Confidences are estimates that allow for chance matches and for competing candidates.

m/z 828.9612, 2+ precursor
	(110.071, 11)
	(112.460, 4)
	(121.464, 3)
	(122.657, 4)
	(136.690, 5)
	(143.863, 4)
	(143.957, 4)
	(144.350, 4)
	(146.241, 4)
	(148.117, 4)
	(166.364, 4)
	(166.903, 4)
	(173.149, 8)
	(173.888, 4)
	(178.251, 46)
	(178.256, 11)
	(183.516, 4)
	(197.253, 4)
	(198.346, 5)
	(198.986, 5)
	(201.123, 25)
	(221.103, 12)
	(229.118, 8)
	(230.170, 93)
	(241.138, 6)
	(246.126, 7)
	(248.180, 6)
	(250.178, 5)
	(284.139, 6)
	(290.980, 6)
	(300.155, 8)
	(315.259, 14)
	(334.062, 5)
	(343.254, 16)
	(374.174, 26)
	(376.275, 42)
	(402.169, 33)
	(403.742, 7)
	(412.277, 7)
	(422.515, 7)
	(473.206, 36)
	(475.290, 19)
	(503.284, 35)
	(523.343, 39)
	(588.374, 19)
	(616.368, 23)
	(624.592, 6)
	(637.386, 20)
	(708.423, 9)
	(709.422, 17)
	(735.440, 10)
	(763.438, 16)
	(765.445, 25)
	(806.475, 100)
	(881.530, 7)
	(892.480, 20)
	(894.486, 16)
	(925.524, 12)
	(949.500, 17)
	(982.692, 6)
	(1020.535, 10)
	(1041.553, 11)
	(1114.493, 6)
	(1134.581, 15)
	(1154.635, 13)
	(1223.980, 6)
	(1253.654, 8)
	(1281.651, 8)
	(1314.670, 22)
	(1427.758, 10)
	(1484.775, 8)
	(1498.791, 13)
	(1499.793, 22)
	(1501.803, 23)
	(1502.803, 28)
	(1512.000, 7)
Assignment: (tmt)-LC(cam)LFEGANFK(tmt) - 99%
Molecular formula: C71[13C]8H123N15[15N]2O19S
Taxon: Bos taurus
Fragment annotation: 230.170 cleaved tag | 376.275 y1 | 523.343 y2 | 503.284 b2 | 765.445 y5 | 616.368 b3 | 1314.670 y9 | 892.480 b5 | 637.386 y3 | 588.374 a3 | 475.290 a2 | 949.500 b6 | 763.438 b4 | 894.486 y6 | 343.254 b1 | 1134.581 b8 | 315.259 a1 | 1154.635 y8 | 1041.553 y7 | 735.440 a4 | 1020.535 b7 | 708.423 y4 | 1253.654 a9 | 1281.651 b9

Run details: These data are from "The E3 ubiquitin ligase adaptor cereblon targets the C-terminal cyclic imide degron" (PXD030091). The study covers Homo sapiens and Bos taurus. The study maps C-terminal cyclic imide post-translational modifications in proteins and tests whether the E3 ligase adaptor cereblon recognises them as degrons. Proteomes of tissues (red blood cells, bovine lens) and human cell lines were profiled by TMT-labelled quantitative proteomics to see how cereblon regulates these modifications globally. The sample: material: eye lens; extract: tryptic peptides, high-pH reversed-phase fraction; fraction: 4. enzyme=trypsin. These are HCD spectra acquired on Orbitrap Fusion Lumos.